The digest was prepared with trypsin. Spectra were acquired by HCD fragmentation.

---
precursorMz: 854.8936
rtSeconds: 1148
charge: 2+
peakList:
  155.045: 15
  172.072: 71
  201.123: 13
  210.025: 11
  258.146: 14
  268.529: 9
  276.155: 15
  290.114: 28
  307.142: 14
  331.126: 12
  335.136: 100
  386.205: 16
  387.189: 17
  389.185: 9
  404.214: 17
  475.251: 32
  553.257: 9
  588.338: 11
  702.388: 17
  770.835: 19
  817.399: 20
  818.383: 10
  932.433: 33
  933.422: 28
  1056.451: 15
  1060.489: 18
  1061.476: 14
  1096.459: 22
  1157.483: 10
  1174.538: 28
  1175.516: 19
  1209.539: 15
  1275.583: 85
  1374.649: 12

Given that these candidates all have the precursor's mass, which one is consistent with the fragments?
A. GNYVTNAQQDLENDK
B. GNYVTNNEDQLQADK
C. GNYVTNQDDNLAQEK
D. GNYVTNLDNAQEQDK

C - GNYVTNQDDNLAQEK. The matched b and y ions number 6 for A, 8 for B, 12 for C and 6 for D.

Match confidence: 99%
Labelled peaks:
b2-NH3	155.045
b2	172.072
VT internal	201.123
y2-H2O	258.146
y2	276.155
a3	307.142
b3	335.136
y3-H2O	386.205
y3-NH3	387.189
y3	404.214
y4	475.251
y5	588.338
y7	817.399
y8	932.433
y9	1060.489
y10	1174.538
y11	1275.583
y12	1374.649